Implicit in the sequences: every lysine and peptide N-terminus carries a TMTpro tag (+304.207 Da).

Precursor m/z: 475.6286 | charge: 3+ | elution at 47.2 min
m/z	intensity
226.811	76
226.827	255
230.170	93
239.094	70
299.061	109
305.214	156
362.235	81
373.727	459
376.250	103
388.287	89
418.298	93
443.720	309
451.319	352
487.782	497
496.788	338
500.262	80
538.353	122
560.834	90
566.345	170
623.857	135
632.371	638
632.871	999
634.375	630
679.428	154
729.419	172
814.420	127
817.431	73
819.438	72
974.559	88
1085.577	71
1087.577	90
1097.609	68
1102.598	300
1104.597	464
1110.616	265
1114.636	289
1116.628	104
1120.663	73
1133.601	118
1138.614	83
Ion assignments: 305.214 [tag ion]; 373.727 [b4^2]; 418.298 [b1]; 451.319 [y1]; 487.782 [b6^2]; 566.345 [y2]; 679.428 [y3]; 729.419 [b4-NH3]; 974.559 [b6]
Candidate sequences:
#1 LRGDLDK 0.65
#2 GVERLDK 0.30
More than one sequence is compatible with the scan.
Measured neutral mass: 1423.864 Da

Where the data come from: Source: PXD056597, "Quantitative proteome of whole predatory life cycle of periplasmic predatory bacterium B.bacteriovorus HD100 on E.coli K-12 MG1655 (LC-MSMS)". Derived from Bdellovibrio bacteriovorus HD100. Conditions of this sample: strain: HD100 and K-12 MG1655; material: cell pellet; genotype: wild type; medium: Ca/HEPES buffer. Proteins were proteolysed with trypsin. Instrument = Orbitrap Fusion Lumos.